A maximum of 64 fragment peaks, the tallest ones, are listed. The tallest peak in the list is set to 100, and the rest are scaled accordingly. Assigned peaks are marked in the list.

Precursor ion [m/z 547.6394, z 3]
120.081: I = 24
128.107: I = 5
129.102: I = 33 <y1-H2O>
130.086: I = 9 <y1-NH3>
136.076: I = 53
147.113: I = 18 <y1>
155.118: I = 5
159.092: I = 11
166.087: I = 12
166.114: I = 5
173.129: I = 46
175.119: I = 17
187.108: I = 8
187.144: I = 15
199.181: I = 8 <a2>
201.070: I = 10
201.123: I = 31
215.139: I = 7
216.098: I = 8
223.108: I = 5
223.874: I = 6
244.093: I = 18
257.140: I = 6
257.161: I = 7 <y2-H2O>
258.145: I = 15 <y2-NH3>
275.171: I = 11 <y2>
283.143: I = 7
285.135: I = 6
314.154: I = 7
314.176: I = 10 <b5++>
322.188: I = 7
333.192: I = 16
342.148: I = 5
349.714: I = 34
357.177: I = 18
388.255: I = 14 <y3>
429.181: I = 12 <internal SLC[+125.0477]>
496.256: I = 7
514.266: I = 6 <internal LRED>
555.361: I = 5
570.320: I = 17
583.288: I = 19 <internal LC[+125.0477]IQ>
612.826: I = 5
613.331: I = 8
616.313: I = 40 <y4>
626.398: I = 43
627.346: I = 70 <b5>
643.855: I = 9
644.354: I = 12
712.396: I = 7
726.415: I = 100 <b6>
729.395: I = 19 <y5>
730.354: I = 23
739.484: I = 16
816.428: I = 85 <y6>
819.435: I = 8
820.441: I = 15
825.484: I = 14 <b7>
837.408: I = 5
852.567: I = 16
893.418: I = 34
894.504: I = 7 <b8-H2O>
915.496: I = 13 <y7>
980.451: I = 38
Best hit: LLREDVVSLC[+125.0477]IQK
Estimated confidence: 99%
Other contenders: n/a
PTMs: N-ethylmaleimide on C10 | Elemental formula: C72H125N19O22S | Theoretical neutral mass: 1639.8967 Da | Error: -0.2 ppm | Share of listed intensity explained: 44% | Bonds covered: 8 of 12 | Measured neutral mass: 1639.896 Da | Order taken from the database: L1-D5
Apparently also in the isolation window: NEILPLLQR [z=2] - y1 = 175.119; b2 = 244.093; b3 = 357.177; y5 = 626.398; y6 = 739.484; y7 = 852.567

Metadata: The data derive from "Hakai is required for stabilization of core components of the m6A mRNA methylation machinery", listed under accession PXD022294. Source organism: Drosophila melanogaster. The study asks how the E3 ubiquitin ligase Hakai contributes to the m6A mRNA methyltransferase complex in Drosophila S2R+ cells. Proteome analyses compared Hakai-depleted cells with lacZ dsRNA control cells using SILAC forward and reverse label swaps, and label-free proteomes were acquired for control knockdowns. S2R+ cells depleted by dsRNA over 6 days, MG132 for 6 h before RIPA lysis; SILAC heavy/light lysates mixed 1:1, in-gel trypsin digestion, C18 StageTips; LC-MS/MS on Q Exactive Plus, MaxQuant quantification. Conditions of this sample: strain: S2R+; material: cells; genotype: control knockdown (lacZ dsRNA). Digestion of the proteins employed trypsin. MS/MS on Q Exactive Plus, fragmentation by HCD.